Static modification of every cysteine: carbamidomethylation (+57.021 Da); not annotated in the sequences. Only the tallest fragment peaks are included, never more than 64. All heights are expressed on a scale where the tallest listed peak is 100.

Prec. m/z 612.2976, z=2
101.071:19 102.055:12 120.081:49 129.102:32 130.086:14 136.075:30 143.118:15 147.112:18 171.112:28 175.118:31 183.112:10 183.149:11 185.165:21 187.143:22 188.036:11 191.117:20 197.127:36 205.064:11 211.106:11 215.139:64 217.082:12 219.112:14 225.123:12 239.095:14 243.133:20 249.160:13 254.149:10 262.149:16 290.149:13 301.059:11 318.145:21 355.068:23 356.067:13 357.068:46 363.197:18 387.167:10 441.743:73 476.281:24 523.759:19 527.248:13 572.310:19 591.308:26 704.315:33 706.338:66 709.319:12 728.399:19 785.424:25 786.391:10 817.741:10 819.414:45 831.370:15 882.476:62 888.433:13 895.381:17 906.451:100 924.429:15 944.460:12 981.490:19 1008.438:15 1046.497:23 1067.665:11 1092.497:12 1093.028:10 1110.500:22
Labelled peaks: 906.45 y8, 706.34 y6, 819.41 y7, 175.12 y1, 171.11 b2, 591.31 y5, 476.28 y4, 1110.50 y10, 318.15 b3, 363.20 y3, 262.15 y2, 143.12 a2, 290.15 a3, 527.25 y9^2, 888.43 y8-H2O, 1092.50 y10-H2O, 387.17 b4-H2O, 254.15 b3-CH4SO
Interpretation: LGM(ox)SLDDLTSR
Est. probability: 99%
Modifications: oxidation on M3 | Precursor error: -4.7 ppm | Explained intensity: 33% | Cleavages seen: 10 of 10 | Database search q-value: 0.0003 | From protein: CCHC-type domain-containing protein (AXG93_2415s1580, A0A176VXF6) | Location: 11-21 | Taxon: Marchantia polymorpha | Observed mass: 1222.581 Da

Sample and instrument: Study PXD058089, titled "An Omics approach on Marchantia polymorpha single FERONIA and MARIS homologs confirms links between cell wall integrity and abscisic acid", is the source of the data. This sample is of Marchantia polymorpha origin. Peptides were produced with trypsin as the protease. Which instrument and fragmentation? Q Exactive Plus and HCD.